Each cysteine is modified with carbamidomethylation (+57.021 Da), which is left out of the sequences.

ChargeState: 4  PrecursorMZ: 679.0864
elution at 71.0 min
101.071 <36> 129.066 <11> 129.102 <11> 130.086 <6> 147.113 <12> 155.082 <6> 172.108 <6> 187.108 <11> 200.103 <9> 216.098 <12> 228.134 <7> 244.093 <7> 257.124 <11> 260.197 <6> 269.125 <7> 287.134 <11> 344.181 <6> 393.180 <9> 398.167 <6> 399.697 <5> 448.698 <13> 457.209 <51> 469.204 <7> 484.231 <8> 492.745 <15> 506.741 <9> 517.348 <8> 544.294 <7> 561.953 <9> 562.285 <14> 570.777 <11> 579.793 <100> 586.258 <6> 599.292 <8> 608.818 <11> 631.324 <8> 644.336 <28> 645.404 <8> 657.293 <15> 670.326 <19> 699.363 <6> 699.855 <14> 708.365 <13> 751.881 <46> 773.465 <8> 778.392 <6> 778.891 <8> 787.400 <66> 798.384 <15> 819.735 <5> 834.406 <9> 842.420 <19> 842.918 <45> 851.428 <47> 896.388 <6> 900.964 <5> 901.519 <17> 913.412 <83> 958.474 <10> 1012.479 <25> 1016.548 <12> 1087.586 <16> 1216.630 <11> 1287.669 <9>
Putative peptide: AGQARDAQDVQASQAEADQQQTRLK, secure
Calculated mass: 2712.3175 Da | Backbone bonds with an ion: 20 of 24 | Neutral mass: 2712.316 Da
Labelled peaks: 913.412 (b9), 787.400 (y14++), 457.209 (b9++), 851.428 (y15++), 751.881 (y13++), 842.918 (y15-NH3++), 101.071 (a2), 644.336 (y11++), 1012.479 (b10), 670.326 (b7), 842.420 (y15-H2O++), 901.519 (y7), 1087.586 (y9), 798.384 (b8), 699.855 (y12-NH3++), 708.365 (y12++), 448.698 (b9-NH3++), 147.113 (y1), 216.098 (internal SQ), 1016.548 (y8), 1216.630 (y10), 287.134 (internal QAS), 608.818 (y10++), 129.102 (y1-H2O), 129.066 (b2), 257.124 (b3), 570.777 (b11++), 958.474 (y17++), 1287.669 (y11), 506.741 (b10++), 200.103 (internal QA), 773.465 (y6), 517.348 (y4), 778.891 (y14-NH3++), 599.292 (b6), 645.404 (y5), 544.294 (y9++), 269.125 (internal QAS-H2O), 244.093 (internal QD), 228.134 (internal VQ), 699.363 (y12-H2O++), 896.388 (b9-NH3), 778.392 (y14-H2O++), 260.197 (y2), 172.108 (internal QA-CO), 130.086 (y1-NH3), 399.697 (b8++), 900.964 (y16++), 819.735 (y22+++)

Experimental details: Organism(s): Homo sapiens. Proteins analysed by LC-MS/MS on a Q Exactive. Recorded for this sample: method: Q Exactive, LC-MS/MS. Fragmentation was done with HCD.